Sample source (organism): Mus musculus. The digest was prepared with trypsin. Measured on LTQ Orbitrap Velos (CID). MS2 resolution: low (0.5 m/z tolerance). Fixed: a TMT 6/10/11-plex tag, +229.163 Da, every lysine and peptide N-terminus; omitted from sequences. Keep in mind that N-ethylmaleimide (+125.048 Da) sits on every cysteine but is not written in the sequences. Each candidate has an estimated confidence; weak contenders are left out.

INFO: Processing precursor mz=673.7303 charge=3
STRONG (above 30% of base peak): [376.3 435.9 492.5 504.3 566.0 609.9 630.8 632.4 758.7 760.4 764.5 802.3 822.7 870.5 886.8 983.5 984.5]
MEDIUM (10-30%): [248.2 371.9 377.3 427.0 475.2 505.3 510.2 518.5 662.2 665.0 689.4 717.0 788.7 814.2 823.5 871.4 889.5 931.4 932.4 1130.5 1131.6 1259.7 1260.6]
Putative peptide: QALNTLLFEQQQK
Estimated confidence: 99%
Formula: C85[13C]8H153N21[15N]2O26 | Precursor mass error: +6.2 ppm | Explained intensity: 66% | Cleavages seen: 7 of 12 | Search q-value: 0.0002 | Source protein: Solute carrier family 38 member 10 (Slc38a10, Q5I012) | Protein's organism: Mus musculus
Peak annotations: y1 (376.3), y1 isotope (377.3), b6-H2O++ (427.0), b6++ (435.9), b7++ (492.5), y2 (504.3), y2 isotope (505.3), y6-NH3++ or y6-H2O++ (510.2), y6++ (518.5), b8++ (566.0), b9++ (630.8), y3 (632.4), b11++ (758.7), y4 (760.4), b12++ (822.7), b6 (870.5), y5 (889.5), b7 (983.5), b8 (1130.5), b8 isotope (1131.6), b9 (1259.7)